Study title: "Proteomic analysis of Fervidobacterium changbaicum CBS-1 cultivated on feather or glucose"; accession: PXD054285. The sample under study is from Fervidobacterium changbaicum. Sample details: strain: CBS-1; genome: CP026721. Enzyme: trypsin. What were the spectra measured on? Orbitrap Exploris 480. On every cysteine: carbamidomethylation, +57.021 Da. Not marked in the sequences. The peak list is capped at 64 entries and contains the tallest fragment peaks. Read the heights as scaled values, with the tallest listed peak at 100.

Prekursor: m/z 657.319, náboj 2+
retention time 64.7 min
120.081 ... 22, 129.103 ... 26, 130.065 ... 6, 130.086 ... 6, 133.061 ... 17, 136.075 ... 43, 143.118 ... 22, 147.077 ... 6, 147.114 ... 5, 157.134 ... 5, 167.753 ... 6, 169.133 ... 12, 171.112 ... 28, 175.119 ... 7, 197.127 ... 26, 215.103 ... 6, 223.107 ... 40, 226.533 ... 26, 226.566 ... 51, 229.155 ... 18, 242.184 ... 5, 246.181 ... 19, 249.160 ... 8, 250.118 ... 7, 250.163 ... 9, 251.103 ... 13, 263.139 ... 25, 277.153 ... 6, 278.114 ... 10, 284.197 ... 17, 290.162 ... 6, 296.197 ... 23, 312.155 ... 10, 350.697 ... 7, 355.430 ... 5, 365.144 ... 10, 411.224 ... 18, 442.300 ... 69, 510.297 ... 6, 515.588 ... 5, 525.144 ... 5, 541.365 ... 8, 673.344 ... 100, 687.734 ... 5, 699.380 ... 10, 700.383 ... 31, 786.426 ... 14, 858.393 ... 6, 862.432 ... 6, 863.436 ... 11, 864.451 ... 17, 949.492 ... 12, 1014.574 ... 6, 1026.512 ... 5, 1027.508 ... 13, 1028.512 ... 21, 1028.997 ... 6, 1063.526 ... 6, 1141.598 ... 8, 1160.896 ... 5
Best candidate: SYNYLPAICGR (confident, 99%)
Mods: only the fixed ones
Formula: C58H88N16O17S
Theoretical neutral mass: 1312.6234 Da
Intensity explained: 26%
From protein: Glutamate synthase (NADPH), homotetrameric (gltA, A0ABX5QQ34)
Position in protein: 79-89
Neutral mass: 1312.623 Da
Peak assignments:
175.119  y1
673.344  y6
786.426  y7
949.492  y8
1063.526  y9
251.103  b2
365.144  b3
223.107  a2
136.075  Y immonium